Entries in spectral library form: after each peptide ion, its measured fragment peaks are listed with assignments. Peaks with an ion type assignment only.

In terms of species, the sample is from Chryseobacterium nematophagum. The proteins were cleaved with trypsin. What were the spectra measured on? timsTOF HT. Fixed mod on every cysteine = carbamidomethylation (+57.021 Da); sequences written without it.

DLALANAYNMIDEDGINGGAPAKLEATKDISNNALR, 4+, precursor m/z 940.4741
300.154 = 26% (b3+)
413.239 = 13% (b4+)
484.276 = 12% (b5+)
669.356 = 21% (b7+)
674.360 = 8% (y6+)
902.466 = 7% (y8+)
1092.539 = 10% (y31+++)
1227.624 = 7% (y24++)
1464.234 = 7% (y28++)
1572.857 = 7% (y14+)
1879.947 = 8% (parent++)
1926.042 = 27% (y19+)
2040.084 = 55% (y20+)
2210.191 = 35% (y22+)
2325.225 = 12% (y23+)
2437.230 = 7% (y24-NH3+)
2454.265 = 23% (y24+)
2569.289 = 48% (y25+)
2682.372 = 34% (y26+)
2813.416 = 28% (y27+)
2927.456 = 32% (y28+)
3073.490 = 14% (y29-NH3+)
3090.529 = 53% (y29+)
3161.552 = 38% (y30+)
3258.583 = 16% (y31-NH3+)
3346.639 = 100% (y32+)
3442.709 = 13% (y33-NH3+)
3459.718 = 26% (y33+)
3530.751 = 12% (y34+)
Conf.: 99%